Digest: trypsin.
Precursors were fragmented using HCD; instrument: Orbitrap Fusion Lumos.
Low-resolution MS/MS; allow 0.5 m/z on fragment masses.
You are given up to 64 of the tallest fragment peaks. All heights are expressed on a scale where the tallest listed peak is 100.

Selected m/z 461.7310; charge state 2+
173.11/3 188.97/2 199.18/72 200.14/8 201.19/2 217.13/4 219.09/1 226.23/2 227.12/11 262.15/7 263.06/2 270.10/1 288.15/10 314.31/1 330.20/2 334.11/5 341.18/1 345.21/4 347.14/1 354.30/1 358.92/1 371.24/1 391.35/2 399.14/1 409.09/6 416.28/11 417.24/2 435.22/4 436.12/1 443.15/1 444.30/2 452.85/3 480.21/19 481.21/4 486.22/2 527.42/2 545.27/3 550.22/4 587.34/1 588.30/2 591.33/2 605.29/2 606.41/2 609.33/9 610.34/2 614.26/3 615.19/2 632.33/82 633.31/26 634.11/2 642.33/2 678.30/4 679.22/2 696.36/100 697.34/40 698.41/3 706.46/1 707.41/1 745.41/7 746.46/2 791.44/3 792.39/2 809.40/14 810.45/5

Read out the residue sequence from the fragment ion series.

The precursor m/z of 461.7310 at charge 2+ translates to a neutral mass of 921.447 Da.

y series, C-terminal end first, starting from the mass of water plus a proton (19.018):
y2 262.15: +243.13 = possibly D + K/Q, or E + N, or G + W, or R + S
y3 409.09: +146.94 = possibly F, or M(+15.99)
y4 480.21: +71.12 = A
y5 609.33: +129.12 = E
y6 696.36: +87.03 = S
y7 809.40: +113.04 = L/I
Going from the last y ion to the whole peptide (MH+): 113.05 = L/I

Together the steps give LLSEA(146.94 Da)(243.13 Da), with each open stretch written as its mass. Each L may be isoleucine.

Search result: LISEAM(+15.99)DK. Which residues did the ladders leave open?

146.94: M(+15.99), 147.035 by calculation
243.13: DK, 243.122 by calculation
The whole peptide comes to 921.448 Da, against 921.447 measured.

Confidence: 0.99
Peak identities: y2+ +DK 262.15, y3+ +M(+15.99) 409.09, y4+ +A 480.21, y5+ +E 609.33, y6+ +S 696.36, y7+ +I 809.40, b2+ +LI 227.12, y6-H2O+ 678.30, y7-H2O+ 791.44, a2+ 199.18, parent-H2O++ 452.85, y4+ isotope 481.21, y5+ isotope 610.34, y6+ isotope 697.34, y7+ isotope 810.45